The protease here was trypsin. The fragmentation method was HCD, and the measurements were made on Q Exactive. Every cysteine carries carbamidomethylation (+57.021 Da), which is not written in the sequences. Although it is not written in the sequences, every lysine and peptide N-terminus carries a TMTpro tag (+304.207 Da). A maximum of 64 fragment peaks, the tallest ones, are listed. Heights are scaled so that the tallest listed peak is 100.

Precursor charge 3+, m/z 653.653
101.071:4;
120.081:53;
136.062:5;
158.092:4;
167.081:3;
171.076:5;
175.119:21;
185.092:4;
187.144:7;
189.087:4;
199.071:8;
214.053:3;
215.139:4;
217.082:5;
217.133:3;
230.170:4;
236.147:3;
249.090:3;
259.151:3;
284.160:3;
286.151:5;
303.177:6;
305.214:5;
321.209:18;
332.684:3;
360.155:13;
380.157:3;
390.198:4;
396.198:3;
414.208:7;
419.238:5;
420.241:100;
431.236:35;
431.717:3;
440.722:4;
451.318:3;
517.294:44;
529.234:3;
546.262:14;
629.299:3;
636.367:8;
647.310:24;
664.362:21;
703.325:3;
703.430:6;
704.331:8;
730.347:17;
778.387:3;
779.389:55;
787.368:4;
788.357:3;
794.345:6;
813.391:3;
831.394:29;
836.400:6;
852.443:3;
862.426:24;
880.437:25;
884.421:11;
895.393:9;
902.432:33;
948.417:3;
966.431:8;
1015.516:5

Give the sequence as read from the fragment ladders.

In neutral form, the 3+ precursor at m/z 653.653 has a mass of 1957.937 Da.

Series: y; read from: C-terminus; start: water plus a proton (19.018):
y1 175.119: +156.101 = R
y2 303.177: +128.058 = Q
y3 431.236: +128.059 = Q
y4 546.262: +115.026 = D
y5 647.310: +101.048 = T
y6 794.345: +147.035 = M(+15.99)
y7 895.393: +101.048 = T
y8 966.431: +71.038 = A
Last y -> MH+ (whole peptide): 992.51 = a stretch of undetermined residues

The b series is read from the N-terminus and starts from a proton (1.007):
b1 420.241: +419.234 = D with the terminal +304.21
b2 517.294: +97.053 = P
b3 664.362: +147.068 = F
b4 779.389: +115.027 = D
b5 880.437: +101.048 = T

Given the precursor mass, the b ion at 880.437 and the y ion at 966.431 break bonds that are 113.08 apart: L/I

Match = DPFDTLATM[Oxidation]TDQQR, mass (calc.) = 1957.938 Da. Telling L from I takes more than these masses.

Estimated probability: 99%
Peak assignments:
420.241	b1
779.389	b4
120.081	F immonium
517.294	b2
431.236	y3
902.432	y8-64
831.394	y7-64
880.437	b5
647.310	y5
862.426	b5-18
664.362	b3
175.119	y1
730.347	y6-64
546.262	y4
360.155	int. PFD
895.393	y7
199.071	int. DT-18
966.431	y8
636.367	a3
187.144	int. TL-28
414.208	y3-17
794.345	y6
303.177	y2
217.082	int. DT
286.151	y2-17
305.214	whole tag
1015.516	y9-64
189.087	int. DT-28
101.071	Q immonium
158.092	y1-17
215.139	int. TL
629.299	y5-18
249.090	int. TM[Oxidation]
529.234	y4-17
948.417	y8-18
852.443	a5